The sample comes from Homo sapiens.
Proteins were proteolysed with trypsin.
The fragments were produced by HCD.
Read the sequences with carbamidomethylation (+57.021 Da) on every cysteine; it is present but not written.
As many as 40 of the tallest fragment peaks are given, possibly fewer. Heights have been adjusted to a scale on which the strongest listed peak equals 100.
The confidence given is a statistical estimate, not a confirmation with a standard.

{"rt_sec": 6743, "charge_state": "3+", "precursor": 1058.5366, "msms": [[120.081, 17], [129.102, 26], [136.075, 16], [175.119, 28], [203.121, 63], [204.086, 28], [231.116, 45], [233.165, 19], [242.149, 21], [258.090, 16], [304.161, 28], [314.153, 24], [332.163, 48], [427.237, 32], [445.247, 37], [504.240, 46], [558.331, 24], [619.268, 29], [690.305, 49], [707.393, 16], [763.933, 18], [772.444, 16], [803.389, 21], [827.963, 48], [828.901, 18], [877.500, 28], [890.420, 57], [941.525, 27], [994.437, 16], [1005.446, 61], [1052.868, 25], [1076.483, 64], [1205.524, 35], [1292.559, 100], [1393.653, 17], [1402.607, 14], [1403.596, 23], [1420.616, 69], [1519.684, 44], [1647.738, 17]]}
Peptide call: MVTLLKEKNDLQLQVQSEADSLADAEER
P(correct): 99%
Competing matches: none found
Calculated mass: 3172.5922 Da
Error: -1.3 ppm
Share of listed intensity explained: 86%
Residues the ladder does not order: M1-V2, K6-Q12, A25-E26
Explained peaks: [(175.119, "y1"), (203.121, "a2"), (231.116, "b2"), (242.149, "internal-LQ"), (304.161, "y2"), (314.153, "b3-H2O"), (332.163, "b3"), (427.237, "b4-H2O"), (445.247, "b4"), (504.240, "y4"), (558.331, "b5"), (619.268, "y5"), (690.305, "y6"), (707.393, "b12^2+"), (763.933, "b13^2+"), (803.389, "y7"), (827.963, "b14^2+"), (877.500, "b15^2+"), (890.420, "y8"), (941.525, "b16^2+"), (1005.446, "y9"), (1052.868, "p-NH3^3+"), (1076.483, "y10"), (1205.524, "y11"), (1292.559, "y12"), (1402.607, "y13-H2O"), (1403.596, "y13-NH3"), (1420.616, "y13"), (1519.684, "y14"), (1647.738, "y15")]